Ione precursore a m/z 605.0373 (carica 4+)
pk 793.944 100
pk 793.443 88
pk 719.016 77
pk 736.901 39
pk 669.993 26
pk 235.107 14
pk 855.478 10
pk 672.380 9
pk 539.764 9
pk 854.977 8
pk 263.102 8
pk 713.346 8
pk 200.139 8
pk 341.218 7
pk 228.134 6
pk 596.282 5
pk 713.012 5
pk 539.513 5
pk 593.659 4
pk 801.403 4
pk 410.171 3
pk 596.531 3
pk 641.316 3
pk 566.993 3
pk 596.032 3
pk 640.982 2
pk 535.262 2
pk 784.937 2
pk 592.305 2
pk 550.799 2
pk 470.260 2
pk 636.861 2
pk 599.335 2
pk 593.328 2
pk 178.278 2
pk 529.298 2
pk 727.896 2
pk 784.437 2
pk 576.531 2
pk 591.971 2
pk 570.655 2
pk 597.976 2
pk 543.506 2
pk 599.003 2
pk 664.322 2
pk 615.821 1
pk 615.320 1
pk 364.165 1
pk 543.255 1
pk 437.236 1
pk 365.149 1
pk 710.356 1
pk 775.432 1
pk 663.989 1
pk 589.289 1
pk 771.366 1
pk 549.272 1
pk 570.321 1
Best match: DFFSM(+15.99)KPEW(+3.99)ENLNQSNVRR
ID confidence: leaning
Next best: DFFSMKP(+15.99)EW(+3.99)ENLNQSNVRR, doubtful
The doubt is over which residue is modified.
Protein: Solute carrier family 12 member 5 (Slc12a5, Q91V14)
Residues: 1053-1071
Organism: Mus musculus
Precursor neutral mass: 2416.120 Da
Peak assignments (top candidate): y7^2 (437.24), y9^2 +NL (550.80), y10^2 +E (615.32), y11^2 +W(+3.99) (710.36), y13^3 +PE (549.27), y14^3 +K (591.97), y15^3 +M(+15.99) (640.98), y16^3 +S (669.99), y17^3 +F (719.02), y17^4 (539.51), b2 +DF (263.10), b3 +F (410.17), a2 (235.11), y17^4+i (539.76), y14^3+i (592.31), y10^2+i (615.82), y15^3+i (641.32)

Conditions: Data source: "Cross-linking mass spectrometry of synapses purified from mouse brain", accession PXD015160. The sample derives from Mus musculus. Cross-linking mass spectrometry of mouse hippocampal synaptosomes cross-linked with DSSO to map synaptic protein complexes. Three biologically independent replicates were analysed, each fractionated by strong cation exchange. Sample details: material: hippocampal synaptosomes; treatment: DSSO cross-linking. Digestion enzyme: trypsin. Data were collected with CID fragmentation on LTQ Orbitrap.